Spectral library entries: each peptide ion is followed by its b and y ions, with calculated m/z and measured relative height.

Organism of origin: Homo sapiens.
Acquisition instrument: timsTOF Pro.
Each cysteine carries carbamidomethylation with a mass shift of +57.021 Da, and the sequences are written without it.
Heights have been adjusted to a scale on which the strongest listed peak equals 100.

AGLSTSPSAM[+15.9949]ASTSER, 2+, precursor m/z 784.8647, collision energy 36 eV
242.150  23 b3
329.182  50 b4
391.194  7 y3
430.230  7 b5
492.241  43 y4
517.262  42 b6
579.273  14 y5
650.310  33 y6
772.384  59 b9
797.346  7 y7
868.383  45 y8
955.415  26 y9
990.456  31 b11
1052.468  100 y10
1139.500  18 y11
1240.547  36 y12
1327.579  18 y13
1497.685  45 y15

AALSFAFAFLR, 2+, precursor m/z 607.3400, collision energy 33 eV
256.166  51 b3
506.309  99 y4
653.377  100 y5
724.414  91 y6
871.482  69 y7
958.515  82 y8
1071.599  16 y9

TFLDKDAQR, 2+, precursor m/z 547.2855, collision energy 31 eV
249.123  95 b2
362.207  36 b3
374.215  56 y3
489.242  100 y4
617.337  78 y5
732.363  90 y6
791.393  35 b7
845.448  41 y7
992.516  27 y8

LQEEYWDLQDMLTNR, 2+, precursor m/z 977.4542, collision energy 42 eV
242.150  85 b2
289.162  100 y2
371.193  54 b3
390.210  59 y3
500.235  63 b4
503.294  11 y4
634.334  50 y5
663.298  78 b5
749.361  36 y6
849.378  51 b6
877.420  53 y7
964.405  41 b7
990.504  61 y8
1077.489  52 b8
1105.531  8 y9
1205.547  18 b9
1291.610  45 y10
1320.574  64 b10
1454.673  20 y11

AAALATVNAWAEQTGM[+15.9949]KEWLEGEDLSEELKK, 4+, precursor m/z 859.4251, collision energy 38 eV
214.119  69 b3
275.208  35 y2
327.203  100 b4
367.208  42 y6++
388.292  20 y3
398.240  36 b5
481.264  39 y8++
499.287  8 b6
517.334  47 y4
545.785  69 y9++
574.296  39 y10++
638.817  47 y11++
646.377  17 y5
695.359  39 y12++
712.399  7 b8
733.409  29 y6
783.436  35 b9
788.399  65 y13++
846.493  15 y7
852.920  43 y14++
916.967  61 y15++
961.520  29 y8
969.515  32 b10
990.485  41 y16++
1018.996  30 y17++
1069.520  38 y18++
1090.563  37 y9
1133.549  16 y19++
1147.584  29 y10
1198.070  18 y20++
1233.589  47 y21++
1276.627  45 y11
1326.629  26 y22++
1362.147  59 y23++
1419.169  9 y24++

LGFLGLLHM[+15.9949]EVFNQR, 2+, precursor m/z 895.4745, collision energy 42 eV
303.178  44 y2
318.181  78 b3
417.220  78 y3
431.265  68 b4
488.287  81 b5
564.289  55 y4
601.371  54 b6
663.357  41 y5
714.455  76 b7
792.400  10 y6
851.514  12 b8
939.435  40 y7
1076.494  50 y8
1189.578  100 y9
1359.684  9 y11
1373.729  10 b12

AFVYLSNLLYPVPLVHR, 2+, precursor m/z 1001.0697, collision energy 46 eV
219.113  59 b2
312.178  20 y2
318.181  24 b3
411.246  73 y3
481.245  47 b4
524.330  58 y4
594.329  100 b5
621.383  48 y5
681.361  39 b6
720.452  40 y6
795.404  48 b7
817.504  69 y7
908.488  40 b8
980.568  88 y8
1021.572  29 b9
1093.652  76 y9
1184.635  39 b10
1206.736  42 y10
1320.779  63 y11
1380.756  35 b12
1407.811  56 y12

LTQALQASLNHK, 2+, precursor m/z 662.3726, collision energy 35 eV
398.215  17 y3
414.235  16 b4
527.319  17 b5
598.331  26 y5
669.368  100 y6
726.414  31 b7
797.426  48 y7
813.446  19 b8
910.510  44 y8
981.548  30 y9